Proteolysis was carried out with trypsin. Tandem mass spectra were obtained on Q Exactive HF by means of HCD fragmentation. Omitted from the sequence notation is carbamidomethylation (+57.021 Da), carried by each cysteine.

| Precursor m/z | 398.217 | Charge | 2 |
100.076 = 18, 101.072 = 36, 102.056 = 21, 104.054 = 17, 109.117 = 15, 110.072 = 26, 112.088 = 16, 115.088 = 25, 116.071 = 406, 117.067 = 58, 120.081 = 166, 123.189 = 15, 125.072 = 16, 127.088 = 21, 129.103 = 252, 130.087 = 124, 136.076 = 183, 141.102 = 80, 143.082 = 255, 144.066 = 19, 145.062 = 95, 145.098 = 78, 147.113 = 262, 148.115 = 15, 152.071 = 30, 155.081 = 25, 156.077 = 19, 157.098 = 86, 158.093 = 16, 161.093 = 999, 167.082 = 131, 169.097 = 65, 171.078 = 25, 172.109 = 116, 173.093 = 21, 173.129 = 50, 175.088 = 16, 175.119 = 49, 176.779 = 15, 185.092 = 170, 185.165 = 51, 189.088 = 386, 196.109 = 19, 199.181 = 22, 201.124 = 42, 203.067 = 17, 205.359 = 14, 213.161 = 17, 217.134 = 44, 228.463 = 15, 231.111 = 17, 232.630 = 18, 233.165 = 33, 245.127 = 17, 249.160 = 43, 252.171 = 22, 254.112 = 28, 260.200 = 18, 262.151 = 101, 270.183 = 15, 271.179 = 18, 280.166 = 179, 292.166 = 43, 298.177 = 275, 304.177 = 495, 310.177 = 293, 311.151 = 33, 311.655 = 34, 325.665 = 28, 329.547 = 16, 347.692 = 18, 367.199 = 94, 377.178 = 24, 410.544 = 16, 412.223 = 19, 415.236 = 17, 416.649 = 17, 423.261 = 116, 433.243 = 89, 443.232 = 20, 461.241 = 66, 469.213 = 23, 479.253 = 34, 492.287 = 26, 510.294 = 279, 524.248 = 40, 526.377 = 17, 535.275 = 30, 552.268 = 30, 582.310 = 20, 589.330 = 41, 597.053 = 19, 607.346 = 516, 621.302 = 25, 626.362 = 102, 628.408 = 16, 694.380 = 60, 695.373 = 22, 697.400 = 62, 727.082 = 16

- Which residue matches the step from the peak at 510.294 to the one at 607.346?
  Taking the difference yields 97.052, in agreement with proline (P), residue mass 97.053.

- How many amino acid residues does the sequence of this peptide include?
  Number of residues: 7.

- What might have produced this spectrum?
  TSPSLYK (0.99)

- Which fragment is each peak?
  129.103: y1-H2O, 130.087: y1-NH3, 136.076: Imm-Y, 147.113: y1, 148.115: y1 M+1, 157.098: internal SP-CO, 161.093: a2, 167.082: internal SP-H2O, 171.078: b2-H2O, 173.129: internal SL-CO, 185.092: internal SP, 189.088: b2, 201.124: internal SL, 280.166: internal PSL-H2O, 292.166: y2-H2O, 298.177: internal PSL, 304.177: y5++, 310.177: y2, 347.692: y6++, 423.261: y3, 461.241: internal PSLY, 492.287: y4-H2O, 510.294: y4, 589.330: y5-H2O, 607.346: y5, 694.380: y6

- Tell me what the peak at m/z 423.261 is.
  The peak at m/z 423.261 is the ion y3, which here means the last 3 residues (LYK), charge 1+.